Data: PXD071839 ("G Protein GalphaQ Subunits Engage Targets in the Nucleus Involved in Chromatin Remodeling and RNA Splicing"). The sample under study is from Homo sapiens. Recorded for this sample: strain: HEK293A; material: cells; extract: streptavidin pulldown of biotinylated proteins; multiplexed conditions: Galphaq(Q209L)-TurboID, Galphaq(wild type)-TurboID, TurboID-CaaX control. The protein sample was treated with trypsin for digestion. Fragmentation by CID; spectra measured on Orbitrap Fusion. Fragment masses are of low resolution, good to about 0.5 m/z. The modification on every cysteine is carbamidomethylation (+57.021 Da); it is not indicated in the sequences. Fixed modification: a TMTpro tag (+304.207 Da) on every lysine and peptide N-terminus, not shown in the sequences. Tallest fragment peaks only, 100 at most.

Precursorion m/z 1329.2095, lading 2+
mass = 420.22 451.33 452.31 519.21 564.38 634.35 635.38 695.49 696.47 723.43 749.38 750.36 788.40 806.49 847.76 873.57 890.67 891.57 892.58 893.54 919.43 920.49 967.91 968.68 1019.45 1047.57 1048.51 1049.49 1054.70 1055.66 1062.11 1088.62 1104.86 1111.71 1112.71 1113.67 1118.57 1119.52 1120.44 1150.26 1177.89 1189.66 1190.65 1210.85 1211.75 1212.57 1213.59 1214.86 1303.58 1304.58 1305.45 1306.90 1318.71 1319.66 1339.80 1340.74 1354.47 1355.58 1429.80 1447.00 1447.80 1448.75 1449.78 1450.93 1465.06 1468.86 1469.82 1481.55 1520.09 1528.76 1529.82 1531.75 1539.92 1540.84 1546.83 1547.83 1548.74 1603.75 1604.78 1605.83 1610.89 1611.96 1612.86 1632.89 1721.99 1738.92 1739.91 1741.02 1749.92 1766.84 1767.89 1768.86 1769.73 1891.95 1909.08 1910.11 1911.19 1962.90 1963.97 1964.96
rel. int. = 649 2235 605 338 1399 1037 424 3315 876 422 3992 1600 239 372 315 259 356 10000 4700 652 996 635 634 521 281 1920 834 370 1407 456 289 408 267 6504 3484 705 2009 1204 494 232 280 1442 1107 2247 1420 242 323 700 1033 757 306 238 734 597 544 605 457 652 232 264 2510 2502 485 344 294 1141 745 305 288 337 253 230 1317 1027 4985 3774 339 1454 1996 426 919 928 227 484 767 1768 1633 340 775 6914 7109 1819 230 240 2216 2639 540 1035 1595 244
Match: DVDDGLQAAEEVGYPVMIK (99%)
Calculated monoisotopic mass: 2656.3915 Da | Explained intensity: 83% | Source protein: Acetyl-CoA carboxylase 1 (ACACA, Q13085) | Position in protein: 293-311
Peaks accounted for:
* 420.22 = b1
* 451.33 = y1
* 452.31 = y1 M+1
* 519.21 = b2
* 564.38 = y2
* 634.35 = b3
* 635.38 = b3 M+1
* 695.49 = y3
* 696.47 = y3 M+1
* 749.38 = b4
* 750.36 = b4 M+1
* 788.40 = b5-H2O
* 806.49 = b5
* 873.57 = y5-H2O
* 891.57 = y5
* 892.58 = y5 M+1
* 919.43 = b6
* 920.49 = b6 M+1
* 1047.57 = b7
* 1048.51 = b7 M+1
* 1054.70 = y6
* 1055.66 = y6 M+1
* 1111.71 = y7
* 1112.71 = y7 M+1
* 1118.57 = b8
* 1119.52 = b8 M+1
* 1189.66 = b9
* 1190.65 = b9 M+1
* 1210.85 = y8
* 1211.75 = y8 M+1
* 1318.71 = b10
* 1319.66 = b10 M+1
* 1339.80 = y9
* 1429.80 = b11-H2O
* 1447.80 = b11
* 1448.75 = b11 M+1
* 1468.86 = y10
* 1469.82 = y10 M+1
* 1528.76 = b12-H2O
* 1539.92 = y11
* 1540.84 = y11 M+1
* 1546.83 = b12
* 1547.83 = b12 M+1
* 1603.75 = b13
* 1610.89 = y12
* 1611.96 = y12 M+1
* 1721.99 = y13-NH3
* 1738.92 = y13
* 1739.91 = y13 M+1
* 1749.92 = b14-NH3
* 1766.84 = b14
* 1767.89 = b14 M+1
* 1891.95 = y15-NH3
* 1909.08 = y15
* 1910.11 = y15 M+1
* 1962.90 = b16